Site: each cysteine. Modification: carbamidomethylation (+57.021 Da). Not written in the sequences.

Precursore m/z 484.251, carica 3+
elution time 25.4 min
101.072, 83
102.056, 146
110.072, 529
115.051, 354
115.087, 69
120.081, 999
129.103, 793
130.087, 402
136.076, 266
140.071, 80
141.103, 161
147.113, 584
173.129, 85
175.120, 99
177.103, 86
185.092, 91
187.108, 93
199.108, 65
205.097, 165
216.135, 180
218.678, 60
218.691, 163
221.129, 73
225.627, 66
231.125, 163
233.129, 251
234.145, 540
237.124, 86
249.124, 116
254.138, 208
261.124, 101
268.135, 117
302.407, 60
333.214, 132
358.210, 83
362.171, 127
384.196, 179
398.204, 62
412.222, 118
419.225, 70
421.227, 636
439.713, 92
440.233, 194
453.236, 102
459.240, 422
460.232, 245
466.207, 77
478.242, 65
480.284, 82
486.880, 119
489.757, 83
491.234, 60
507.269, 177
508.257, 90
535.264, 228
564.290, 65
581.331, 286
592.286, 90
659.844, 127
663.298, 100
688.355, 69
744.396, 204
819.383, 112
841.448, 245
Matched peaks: {"y1 +K": 147.113, "y2 +S": 234.145, "y3 +V": 333.214, "y4 +F": 480.284, "y5 +T": 581.331, "y6 +Y": 744.396, "y7 +P": 841.448, "y7++": 421.227, "y8++ +H": 489.757, "b3++ +ETK[+114.0429]": 237.124, "y1-H2O": 129.103, "y1-NH3": 130.087, "y2-H2O": 216.135, "y7-H2O++": 412.222, "b4-H2O": 592.286, "a1": 102.056, "precursor-H2O+++": 478.242, "VS internal": 187.108, "TF-CO internal": 221.129, "PY-CO internal": 233.129, "TF internal": 249.124, "PY internal": 261.124, "PYT internal": 362.171, "imm H": 110.072, "imm F": 120.081, "imm Y": 136.076}
ID: ETK[+114.0429]HPYTFVSK, 99%
Molecular formula: C66H99N17O20 | Monoisotopic mass: 1449.7252 Da | Explained intensity: 60% | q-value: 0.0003 | Source protein: PACRG-like protein (PACRGL, Q8N7B6) | Position in protein: 126-136 | Precursor neutral mass: 1449.731 Da | Stretches of unproven order: E1-K3

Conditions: Origin (species): Homo sapiens. The sample: strain: U2OS; material: cells; treatment: MG132 (proteasome inhibitor); dose: 10 µM; time: 4 h; medium: DMEM with 10% fetal bovine serum; extract: diGly (K-ε-GG) antibody enrichment; fraction: pool P2. The sample was digested using trypsin. Instrument: Q Exactive, HCD.